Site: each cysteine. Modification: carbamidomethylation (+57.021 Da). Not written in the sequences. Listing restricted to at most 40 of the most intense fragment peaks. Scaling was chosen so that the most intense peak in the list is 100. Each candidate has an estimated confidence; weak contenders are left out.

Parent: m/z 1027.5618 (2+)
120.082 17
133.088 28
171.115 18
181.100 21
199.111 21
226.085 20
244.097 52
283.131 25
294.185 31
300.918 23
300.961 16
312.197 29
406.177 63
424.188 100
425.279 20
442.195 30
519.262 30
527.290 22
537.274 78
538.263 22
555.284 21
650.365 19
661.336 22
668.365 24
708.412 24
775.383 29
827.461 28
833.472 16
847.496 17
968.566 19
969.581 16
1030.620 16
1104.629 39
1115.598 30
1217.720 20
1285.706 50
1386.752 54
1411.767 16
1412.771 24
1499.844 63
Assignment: ENPTILTGINLINHQITY (0.99)
Modified residues: none
Chemical formula: C92H148N24O29
Theoretical neutral mass: 2053.0844 Da
Cleavages seen: 9 of 17
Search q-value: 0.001
Protein match: Alanine dehydrogenase (ald, A0AAW9JKQ8)
Residues: 335-352
Species: Carnobacterium maltaromaticum
Stretches of unproven order: E1-N2, P3-T4, G8-I9, N10-I12, H14-I16, T17-Y18
Peaks accounted for: 283.131 (y2), 661.336 (y5), 775.383 (y6), 1115.598 (y9), 1285.706 (y11), 1386.752 (y12), 1499.844 (y13), 244.097 (b2), 442.195 (b4), 555.284 (b5), 668.365 (b6), 226.085 (b2-H2O), 424.188 (b4-H2O), 537.274 (b5-H2O), 538.263 (b5-NH3), 650.365 (b6-H2O), 527.290 (a5), 171.115 (internal GI), 181.100 (internal PT-H2O), 199.111 (internal PT), 294.185 (internal PTI-H2O), 312.197 (internal PTI), 425.279 (internal PTIL)

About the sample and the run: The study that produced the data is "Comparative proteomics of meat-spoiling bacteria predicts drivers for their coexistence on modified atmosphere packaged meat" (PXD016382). Conditions of this sample: material: bacterial cells; medium: meat simulation medium; time: exponential growth phase. The sample was digested using trypsin. Spectra were acquired by HCD fragmentation; the instrument was Q Exactive HF-X.